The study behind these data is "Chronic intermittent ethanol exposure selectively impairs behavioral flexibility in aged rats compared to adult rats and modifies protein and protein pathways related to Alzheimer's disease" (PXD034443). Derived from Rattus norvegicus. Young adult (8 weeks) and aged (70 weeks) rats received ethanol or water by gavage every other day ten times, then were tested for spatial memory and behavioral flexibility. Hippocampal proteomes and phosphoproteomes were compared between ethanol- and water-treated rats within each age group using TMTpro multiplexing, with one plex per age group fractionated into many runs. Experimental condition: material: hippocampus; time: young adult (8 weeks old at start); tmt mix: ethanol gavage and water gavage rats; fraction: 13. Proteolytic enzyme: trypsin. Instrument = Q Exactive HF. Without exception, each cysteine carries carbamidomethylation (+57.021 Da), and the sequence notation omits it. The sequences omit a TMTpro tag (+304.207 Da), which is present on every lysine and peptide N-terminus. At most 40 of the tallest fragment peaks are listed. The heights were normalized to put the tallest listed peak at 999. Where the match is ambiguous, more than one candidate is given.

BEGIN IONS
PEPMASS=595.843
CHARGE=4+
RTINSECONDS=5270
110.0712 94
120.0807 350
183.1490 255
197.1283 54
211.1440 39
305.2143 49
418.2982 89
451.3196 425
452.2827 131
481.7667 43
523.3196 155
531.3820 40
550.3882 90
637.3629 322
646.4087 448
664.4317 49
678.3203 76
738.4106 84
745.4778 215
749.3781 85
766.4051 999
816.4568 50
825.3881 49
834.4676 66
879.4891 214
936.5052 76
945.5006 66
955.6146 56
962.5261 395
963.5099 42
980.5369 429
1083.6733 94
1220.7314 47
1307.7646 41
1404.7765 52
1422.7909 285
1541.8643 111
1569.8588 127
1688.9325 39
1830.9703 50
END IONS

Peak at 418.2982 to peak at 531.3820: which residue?
Spacing 113.0838 -> leucine or isoleucine (L/I), residue mass 113.0841.

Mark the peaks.
451.3196 → y1
550.3882 → y2
664.4317 → y3
418.2982 → b1
531.3820 → b2
646.4087 → b3
745.4778 → b4
955.6146 → b6
1083.6733 → b7
1220.7314 → b8
1307.7646 → b9
1422.7909 → b10
1569.8588 → b11
1830.9703 → b13
1404.7765 → b10-18
1541.8643 → a11
678.3203 → PLQHSD internal
110.0712 → Imm-H
120.0807 → Imm-F
305.2143 → whole tag

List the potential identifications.
- ILDVPLQHSDFFNVK - 0.99

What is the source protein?
Mitochondrial ribosomal protein S2 (Mrps2, A0ABK0L579), residues 163 to 177 (not unique: other genes encoding it, 1).

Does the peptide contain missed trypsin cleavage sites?
There are none.

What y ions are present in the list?
y1, y2 and y3.